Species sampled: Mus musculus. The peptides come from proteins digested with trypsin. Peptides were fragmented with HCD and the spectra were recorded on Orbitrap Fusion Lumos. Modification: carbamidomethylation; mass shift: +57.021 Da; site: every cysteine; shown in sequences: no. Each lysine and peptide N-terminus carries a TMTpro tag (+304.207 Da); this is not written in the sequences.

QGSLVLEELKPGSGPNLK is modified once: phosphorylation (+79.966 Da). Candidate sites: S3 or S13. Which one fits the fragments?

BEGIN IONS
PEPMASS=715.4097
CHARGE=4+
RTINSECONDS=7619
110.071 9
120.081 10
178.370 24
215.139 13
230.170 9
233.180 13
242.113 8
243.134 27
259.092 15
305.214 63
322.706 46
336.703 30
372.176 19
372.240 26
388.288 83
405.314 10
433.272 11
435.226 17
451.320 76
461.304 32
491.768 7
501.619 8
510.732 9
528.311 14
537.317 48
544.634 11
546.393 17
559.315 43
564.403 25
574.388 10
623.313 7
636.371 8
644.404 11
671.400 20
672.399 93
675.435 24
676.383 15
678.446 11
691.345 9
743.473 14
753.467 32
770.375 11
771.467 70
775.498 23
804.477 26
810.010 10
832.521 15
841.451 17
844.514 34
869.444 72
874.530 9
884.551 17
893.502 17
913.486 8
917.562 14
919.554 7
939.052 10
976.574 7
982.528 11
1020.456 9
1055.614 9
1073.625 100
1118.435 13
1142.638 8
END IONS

S3 fits y8^2+ at 537.317, b5 at 869.444 and y8 at 1073.625; the alternative, S13, fails to. The modified residue is S3: QGS(+79.97)LVLEELKPGSGPNLK.

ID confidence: 99%
Identified fragments: 451.320 [y1], 564.403 [y2], 678.446 [y3], 775.498 [y4], 832.521 [y5], 919.554 [y6], 976.574 [y7], 1073.625 [y8], 537.317 [y8^2+], 753.467 [y9^2+], 810.010 [y10^2+], 874.530 [y11^2+], 939.052 [y12^2+], 433.272 [b1], 770.375 [b4], 869.444 [b5], 982.528 [b6], 893.502 [b10^2+], 546.393 [y2-18], 1055.614 [y8-18], 528.311 [y8-18^2+], 559.315 [b3-98], 672.399 [b4-98], 771.467 [b5-98], 884.551 [b6-98], 1142.638 [b8-98], 844.514 [b10-98^2+], 841.451 [a5], 215.139 [internal LE-28], 242.113 [internal PGS], 243.134 [internal LE], 259.092 [internal EE], 372.176 [internal LEE], 675.435 [internal ELK], 804.477 [internal EELK], 305.214 [whole tag]